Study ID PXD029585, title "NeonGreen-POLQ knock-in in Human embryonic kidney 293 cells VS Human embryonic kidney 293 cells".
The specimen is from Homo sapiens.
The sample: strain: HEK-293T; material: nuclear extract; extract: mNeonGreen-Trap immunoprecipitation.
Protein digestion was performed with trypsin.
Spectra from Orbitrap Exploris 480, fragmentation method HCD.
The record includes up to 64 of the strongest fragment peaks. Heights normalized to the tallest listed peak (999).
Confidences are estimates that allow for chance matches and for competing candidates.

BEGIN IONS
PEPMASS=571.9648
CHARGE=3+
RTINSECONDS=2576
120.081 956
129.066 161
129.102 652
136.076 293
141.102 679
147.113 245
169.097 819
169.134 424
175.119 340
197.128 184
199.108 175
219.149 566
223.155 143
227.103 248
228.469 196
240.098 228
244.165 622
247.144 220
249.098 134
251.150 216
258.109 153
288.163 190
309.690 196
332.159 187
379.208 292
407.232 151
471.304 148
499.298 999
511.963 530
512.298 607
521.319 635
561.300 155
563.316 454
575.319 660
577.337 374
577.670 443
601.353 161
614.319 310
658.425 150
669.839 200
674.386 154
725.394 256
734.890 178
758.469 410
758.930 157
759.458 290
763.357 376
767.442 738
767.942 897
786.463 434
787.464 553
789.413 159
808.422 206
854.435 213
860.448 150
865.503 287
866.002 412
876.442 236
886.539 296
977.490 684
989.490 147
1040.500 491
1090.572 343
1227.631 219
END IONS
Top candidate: TRLQPEEADVPAYPK (0.99)
Modifications: none
Calculated monoisotopic mass: 1712.8733 Da
Precursor error: -0.5 ppm
Intensity explained: 25%
Cleavages seen: 9 of 14
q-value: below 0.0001
Organism: Homo sapiens
Identified fragments: 129.10 -> y1-H2O; 136.08 -> immonium Y; 147.11 -> y1; 244.17 -> y2; 288.16 -> y5(2+); 332.16 -> internal PAY; 407.23 -> y3; 471.30 -> a4; 499.30 -> b4; 575.32 -> y5; 674.39 -> y6; 725.39 -> b6; 789.41 -> y7; 854.44 -> b7; 860.45 -> y8; 989.49 -> y9; 1040.50 -> b9
Likely also present: VFIQHITLSDEERK/3 at m/z 572.31, with 247.14 -> b2; 561.30 -> y4; 763.36 -> y6; 876.44 -> y7; 977.49 -> y8; 1090.57 -> y9; 1227.63 -> y10